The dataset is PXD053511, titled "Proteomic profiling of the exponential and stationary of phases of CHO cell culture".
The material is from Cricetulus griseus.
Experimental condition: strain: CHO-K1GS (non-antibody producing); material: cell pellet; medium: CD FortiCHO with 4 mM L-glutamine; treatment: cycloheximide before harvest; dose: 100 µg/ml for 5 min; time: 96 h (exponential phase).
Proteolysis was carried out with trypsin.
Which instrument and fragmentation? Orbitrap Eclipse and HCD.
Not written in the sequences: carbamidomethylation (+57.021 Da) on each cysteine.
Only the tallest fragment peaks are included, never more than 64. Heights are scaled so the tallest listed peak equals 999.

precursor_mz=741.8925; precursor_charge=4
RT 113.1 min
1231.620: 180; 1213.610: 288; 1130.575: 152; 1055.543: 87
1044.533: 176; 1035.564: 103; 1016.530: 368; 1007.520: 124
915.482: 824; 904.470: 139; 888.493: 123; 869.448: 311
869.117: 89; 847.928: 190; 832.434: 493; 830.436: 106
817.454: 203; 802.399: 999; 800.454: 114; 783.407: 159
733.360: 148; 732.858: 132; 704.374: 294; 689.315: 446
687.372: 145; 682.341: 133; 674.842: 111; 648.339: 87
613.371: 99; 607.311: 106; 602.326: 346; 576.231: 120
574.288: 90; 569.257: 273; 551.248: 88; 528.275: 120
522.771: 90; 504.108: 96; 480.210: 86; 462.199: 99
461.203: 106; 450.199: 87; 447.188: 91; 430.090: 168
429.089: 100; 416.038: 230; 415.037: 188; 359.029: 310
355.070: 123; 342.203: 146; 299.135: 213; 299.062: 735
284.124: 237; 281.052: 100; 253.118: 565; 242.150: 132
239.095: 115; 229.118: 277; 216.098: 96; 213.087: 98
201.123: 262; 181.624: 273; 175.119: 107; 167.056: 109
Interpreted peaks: nothing assigned
Assignment: unidentified
Neutral mass: 2963.541 Da